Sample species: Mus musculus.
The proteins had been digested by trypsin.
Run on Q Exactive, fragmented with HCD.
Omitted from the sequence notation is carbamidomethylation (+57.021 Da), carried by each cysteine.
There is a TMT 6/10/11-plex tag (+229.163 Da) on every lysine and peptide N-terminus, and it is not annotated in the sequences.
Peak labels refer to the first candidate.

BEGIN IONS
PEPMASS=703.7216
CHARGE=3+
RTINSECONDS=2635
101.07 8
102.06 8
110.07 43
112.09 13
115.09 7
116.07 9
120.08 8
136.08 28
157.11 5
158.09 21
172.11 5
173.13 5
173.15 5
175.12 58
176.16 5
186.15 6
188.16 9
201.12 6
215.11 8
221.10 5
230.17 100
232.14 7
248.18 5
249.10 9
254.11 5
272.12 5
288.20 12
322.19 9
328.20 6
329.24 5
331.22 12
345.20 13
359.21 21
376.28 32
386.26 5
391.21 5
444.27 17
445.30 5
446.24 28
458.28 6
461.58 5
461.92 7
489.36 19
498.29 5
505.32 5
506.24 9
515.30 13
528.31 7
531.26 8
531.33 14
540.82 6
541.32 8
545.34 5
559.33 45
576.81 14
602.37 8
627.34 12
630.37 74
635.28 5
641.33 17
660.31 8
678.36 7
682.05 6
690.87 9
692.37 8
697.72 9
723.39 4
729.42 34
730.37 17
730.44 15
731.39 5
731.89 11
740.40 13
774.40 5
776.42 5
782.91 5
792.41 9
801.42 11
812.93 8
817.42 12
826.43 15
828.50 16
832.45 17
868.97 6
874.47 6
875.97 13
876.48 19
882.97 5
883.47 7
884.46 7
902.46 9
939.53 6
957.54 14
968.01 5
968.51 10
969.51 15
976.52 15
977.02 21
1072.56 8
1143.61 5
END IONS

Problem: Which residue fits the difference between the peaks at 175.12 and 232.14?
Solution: The match is glycine (G): gap 57.02, residue mass 57.02.

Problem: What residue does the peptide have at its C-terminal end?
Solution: Arginine (R).

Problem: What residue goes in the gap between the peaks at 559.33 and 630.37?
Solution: The spacing of 71.04 matches alanine (A), whose residue mass is 71.04.

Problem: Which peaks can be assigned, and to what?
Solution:
175.12 y1+ +R
232.14 y2+ +G
545.34 y5+ +SLL
729.42 y7+ +PS
828.50 y8+ +V
957.54 y9+ +E
1072.56 y10+ +D
740.40 y14++
832.45 y16++ +LA
875.97 y17++ +S
359.21 b1+ +E
446.24 b2+ +S
559.33 b3+ +L
630.37 b4+ +A
576.81 b9++
641.33 b10++ +E
690.87 b11++ +V
782.91 b13++ +PS
826.43 b14++ +S
882.97 b15++ +L
157.11 y1-H2O+
158.09 y1-NH3+
215.11 y2-NH3+
328.20 y3-NH3+
731.39 y14-H2O++
731.89 y14-NH3++
541.32 b3-H2O+
774.40 b13-NH3++
817.42 b14-H2O++
331.22 a1+
531.33 a3+
602.37 a4+
697.72 p-H2O+++
173.13 SL-CO internal
201.12 SL internal
254.11 PSS-H2O internal
272.12 PSS internal
498.29 PSSLL internal
102.06 imm(E)
112.09 imm(R-NH3)
230.17 whole tag
876.48 y17++ isotope
883.47 b15++ isotope

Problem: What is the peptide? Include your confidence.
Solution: {"ESLAPPGRDEVPSSLLGR": "near certain, 99%"}